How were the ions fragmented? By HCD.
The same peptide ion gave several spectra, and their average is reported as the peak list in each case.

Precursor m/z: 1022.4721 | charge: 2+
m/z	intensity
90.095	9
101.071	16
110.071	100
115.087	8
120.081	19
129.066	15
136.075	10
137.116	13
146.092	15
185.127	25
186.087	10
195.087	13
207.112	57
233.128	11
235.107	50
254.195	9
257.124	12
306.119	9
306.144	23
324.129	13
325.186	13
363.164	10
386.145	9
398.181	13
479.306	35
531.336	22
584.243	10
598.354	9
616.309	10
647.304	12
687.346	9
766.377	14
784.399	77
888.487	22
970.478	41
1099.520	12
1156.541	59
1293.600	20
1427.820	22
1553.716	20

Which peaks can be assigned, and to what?
101.071	imm. Q
110.071	imm. H
120.081	imm. F
129.066	internal-AG
136.075	imm. Y
185.127	y_1
186.087	internal-GQ
195.087	internal-HG
207.112	a_2
235.107	b_2
257.124	internal-AGQ
306.119	internal-HGE-H2O
306.144	b_3
324.129	internal-HGE
363.164	b_4
398.181	internal-PYH
584.243	internal-PYHGE
616.309	y_5
647.304	y_11^2+
687.346	y_6
784.399	y_7
970.478	y_8
1099.520	y_9
1156.541	y_10
1293.600	y_11
1553.716	y_13

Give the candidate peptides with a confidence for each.
SFAGQPYHGEWPAGTC[Carbamidomethyl]IR[Label:13C(6)15N(4)] [99%]